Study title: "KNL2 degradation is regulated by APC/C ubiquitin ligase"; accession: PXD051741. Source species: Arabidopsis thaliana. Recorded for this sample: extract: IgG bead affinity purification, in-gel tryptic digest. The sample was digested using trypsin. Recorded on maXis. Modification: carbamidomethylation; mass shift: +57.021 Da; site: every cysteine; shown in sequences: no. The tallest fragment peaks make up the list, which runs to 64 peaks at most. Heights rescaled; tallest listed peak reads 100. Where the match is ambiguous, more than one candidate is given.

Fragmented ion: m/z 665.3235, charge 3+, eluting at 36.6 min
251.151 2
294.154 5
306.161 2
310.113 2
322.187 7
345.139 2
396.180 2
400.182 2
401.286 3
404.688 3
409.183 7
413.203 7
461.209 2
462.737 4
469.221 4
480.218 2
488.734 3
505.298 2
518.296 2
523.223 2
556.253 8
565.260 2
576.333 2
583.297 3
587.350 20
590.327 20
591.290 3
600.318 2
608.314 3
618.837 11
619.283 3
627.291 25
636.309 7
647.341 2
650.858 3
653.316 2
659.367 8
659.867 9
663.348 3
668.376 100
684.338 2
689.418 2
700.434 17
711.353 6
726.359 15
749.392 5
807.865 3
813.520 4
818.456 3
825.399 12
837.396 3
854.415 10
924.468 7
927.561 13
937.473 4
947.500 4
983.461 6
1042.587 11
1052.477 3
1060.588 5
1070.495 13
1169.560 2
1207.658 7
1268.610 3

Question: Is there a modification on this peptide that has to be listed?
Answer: No, nothing to report.

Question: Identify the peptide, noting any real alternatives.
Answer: LHAFNQNVSEQVASYMR
Conf.: 99%
Runners-up: -

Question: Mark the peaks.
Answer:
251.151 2 b2+
294.154 5 ?
306.161 2 y2+
310.113 2 ?
322.187 7 b3+
345.139 2 internal SEQ
396.180 2 ?
400.182 2 ?
401.286 3 ?
404.688 3 b7-NH3++
409.183 7 ?
413.203 7 b7++
461.209 2 ?
462.737 4 b8++
469.221 4 y3+
480.218 2 ?
488.734 3 ?
505.298 2 ?
518.296 2 ?
523.223 2 ?
556.253 8 y4+
565.260 2 ?
576.333 2 ?
583.297 3 b5+
587.350 20 ?
590.327 20 ?
591.290 3 ?
600.318 2 ?
608.314 3 ?
618.837 11 ?
619.283 3 ?
627.291 25 y5+
636.309 7 ?
647.341 2 ?
650.858 3 ?
653.316 2 ?
659.367 8 ?
659.867 9 ?
663.348 3 ?
668.376 100 ?
684.338 2 b12++
689.418 2 ?
700.434 17 ?
711.353 6 b6+
726.359 15 y6+
749.392 5 ?
807.865 3 ?
813.520 4 ?
818.456 3 ?
825.399 12 b7+
837.396 3 y7-NH3+
854.415 10 y7+
924.468 7 b8+
927.561 13 ?
937.473 4 ?
947.500 4 ?
983.461 6 y8+
1042.587 11 ?
1052.477 3 y9-H2O+
1060.588 5 ?
1070.495 13 y9+
1169.560 2 y10+
1207.658 7 ?
1268.610 3 b11+

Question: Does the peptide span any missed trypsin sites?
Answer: Count: 0.

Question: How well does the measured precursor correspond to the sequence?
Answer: The expected m/z is 665.3231, making the error +0.5 ppm.